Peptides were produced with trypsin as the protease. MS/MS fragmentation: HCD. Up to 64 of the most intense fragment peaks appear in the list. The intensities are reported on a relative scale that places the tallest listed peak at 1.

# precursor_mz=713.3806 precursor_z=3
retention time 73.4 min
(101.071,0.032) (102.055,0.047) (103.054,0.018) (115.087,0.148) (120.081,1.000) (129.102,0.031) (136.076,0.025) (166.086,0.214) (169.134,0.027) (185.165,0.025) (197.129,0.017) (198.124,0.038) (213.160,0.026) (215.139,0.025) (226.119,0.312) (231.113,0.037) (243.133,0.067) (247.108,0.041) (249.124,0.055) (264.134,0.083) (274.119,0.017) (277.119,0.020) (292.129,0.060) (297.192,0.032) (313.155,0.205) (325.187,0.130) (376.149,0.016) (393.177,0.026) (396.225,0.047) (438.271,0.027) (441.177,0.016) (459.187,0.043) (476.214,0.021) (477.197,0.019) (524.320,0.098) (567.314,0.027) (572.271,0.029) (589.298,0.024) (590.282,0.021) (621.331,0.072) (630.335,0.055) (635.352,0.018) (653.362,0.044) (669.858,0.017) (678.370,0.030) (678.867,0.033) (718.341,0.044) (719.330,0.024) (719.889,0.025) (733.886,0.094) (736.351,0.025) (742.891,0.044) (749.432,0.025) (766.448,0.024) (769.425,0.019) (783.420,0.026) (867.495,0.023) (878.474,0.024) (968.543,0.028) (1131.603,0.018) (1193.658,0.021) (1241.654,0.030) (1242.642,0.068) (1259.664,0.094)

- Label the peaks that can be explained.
  a1 at 101.071; imm E at 102.055; imm F at 120.081; imm Y at 136.076; y1 at 166.086; int. PV-CO at 169.134; int. VL-CO at 185.165; int. PV at 197.129; int. PQ-CO at 198.124; int. VL at 213.160; int. TL at 215.139; int. PQ at 226.119; int. LE at 243.133; int. EF-CO at 249.124; a2 at 264.134; b2-H2O at 274.119; int. EF at 277.119; b2 at 292.129; y2 at 313.155; int. PQV at 325.187; b3-NH3 at 376.149; b3 at 393.177; int. APQV at 396.225; int. PQVL at 438.271; b4-H2O at 476.214; b4-NH3 at 477.197; int. PQVLE at 567.314; b5-H2O at 589.298; b5-NH3 at 590.282; b12-H2O^2+ at 621.331; b12^2+ at 630.335; b13-H2O^2+ at 669.858; b13^2+ at 678.867; b6-H2O at 718.341; b6-NH3 at 719.330; b14-H2O^2+ at 733.886; b6 at 736.351; b14^2+ at 742.891; b15-H2O^2+ at 783.420; b10 at 1131.603; b12-H2O at 1241.654; b12-NH3 at 1242.642; b12 at 1259.664

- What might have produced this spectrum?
  1. QYTTLEKPVAGAPQVLEFF: confident

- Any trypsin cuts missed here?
  No missed sites.

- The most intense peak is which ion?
  Identity of m/z 120.081: imm F - the immonium ion of phenylalanine.